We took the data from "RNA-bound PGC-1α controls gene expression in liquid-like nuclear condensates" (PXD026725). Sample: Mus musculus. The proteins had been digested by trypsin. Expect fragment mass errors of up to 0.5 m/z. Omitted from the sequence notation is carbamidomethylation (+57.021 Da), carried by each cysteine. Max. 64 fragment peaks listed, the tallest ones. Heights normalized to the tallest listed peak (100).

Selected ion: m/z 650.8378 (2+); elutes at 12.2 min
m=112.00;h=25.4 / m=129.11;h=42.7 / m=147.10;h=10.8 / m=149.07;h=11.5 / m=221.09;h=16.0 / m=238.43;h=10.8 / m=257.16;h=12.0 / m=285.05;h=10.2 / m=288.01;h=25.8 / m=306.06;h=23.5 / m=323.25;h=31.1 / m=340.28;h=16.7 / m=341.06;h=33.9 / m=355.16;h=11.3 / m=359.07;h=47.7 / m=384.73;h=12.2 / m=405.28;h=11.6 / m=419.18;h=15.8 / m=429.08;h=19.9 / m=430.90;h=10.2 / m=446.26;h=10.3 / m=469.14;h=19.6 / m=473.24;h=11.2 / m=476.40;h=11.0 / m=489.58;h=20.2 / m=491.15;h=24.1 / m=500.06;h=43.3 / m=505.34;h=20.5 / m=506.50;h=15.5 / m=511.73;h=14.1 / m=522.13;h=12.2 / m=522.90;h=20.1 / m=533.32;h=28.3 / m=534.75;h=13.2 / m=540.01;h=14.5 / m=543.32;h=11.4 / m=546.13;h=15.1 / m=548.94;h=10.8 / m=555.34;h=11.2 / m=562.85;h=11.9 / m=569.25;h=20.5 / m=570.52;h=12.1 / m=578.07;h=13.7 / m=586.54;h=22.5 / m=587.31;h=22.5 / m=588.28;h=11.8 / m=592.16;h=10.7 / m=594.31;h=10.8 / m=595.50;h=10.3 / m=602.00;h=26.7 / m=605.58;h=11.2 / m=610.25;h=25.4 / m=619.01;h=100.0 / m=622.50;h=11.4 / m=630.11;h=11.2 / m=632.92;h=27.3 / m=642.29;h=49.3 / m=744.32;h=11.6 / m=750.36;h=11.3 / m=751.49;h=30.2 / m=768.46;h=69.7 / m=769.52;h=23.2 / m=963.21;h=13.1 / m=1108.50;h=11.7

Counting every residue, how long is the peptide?
12 residues long.

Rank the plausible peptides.
KGAM[Oxidation]EPPKGNQK
P(correct): 99%

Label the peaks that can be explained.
{"147.10": "y1", "446.26": "y4", "768.46": "y7", "384.73": "y7^2", "522.90": "y9^2", "257.16": "b3", "533.32": "b5", "630.11": "b6", "129.11": "y1-H2O", "505.34": "a5", "642.29": "prec-H2O^2", "769.52": "y7 isotope"}

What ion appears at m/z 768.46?
m/z 768.46 = y7; the last 7 residues (PPKGNQK), charge 1+.

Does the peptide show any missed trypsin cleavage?
2 altogether: after K1 and K8.

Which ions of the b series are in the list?
b3, b5 and b6.